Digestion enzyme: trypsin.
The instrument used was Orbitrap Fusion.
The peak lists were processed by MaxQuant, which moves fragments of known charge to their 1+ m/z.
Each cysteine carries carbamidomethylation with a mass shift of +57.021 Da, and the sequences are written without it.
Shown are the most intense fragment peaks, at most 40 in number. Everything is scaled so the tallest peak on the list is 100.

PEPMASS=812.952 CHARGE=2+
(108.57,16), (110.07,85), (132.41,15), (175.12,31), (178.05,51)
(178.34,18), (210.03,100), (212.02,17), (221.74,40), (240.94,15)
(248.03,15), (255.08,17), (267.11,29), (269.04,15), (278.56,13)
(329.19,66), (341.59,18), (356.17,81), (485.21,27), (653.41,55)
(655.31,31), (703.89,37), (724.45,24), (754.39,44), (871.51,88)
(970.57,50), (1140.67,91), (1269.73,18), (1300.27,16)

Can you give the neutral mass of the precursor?
1623.889 Da [(m/z − 1.00728) × 2].

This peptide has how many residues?
The peptide has 15 residues.

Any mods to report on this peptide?
Modifications to report: none.

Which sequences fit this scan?
1. FAHEGLVFAPVKPGR - 99%

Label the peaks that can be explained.
110.07,imm(H)
175.12,y(1)
267.11,int. HE
329.19,y(3)
356.17,b(3)
485.21,b(4)
653.41,y(6)
655.31,b(6)
703.89,y(13)^2
724.45,y(7)
754.39,b(7)
871.51,y(8)
970.57,y(9)
1140.67,y(11)
1269.73,y(12)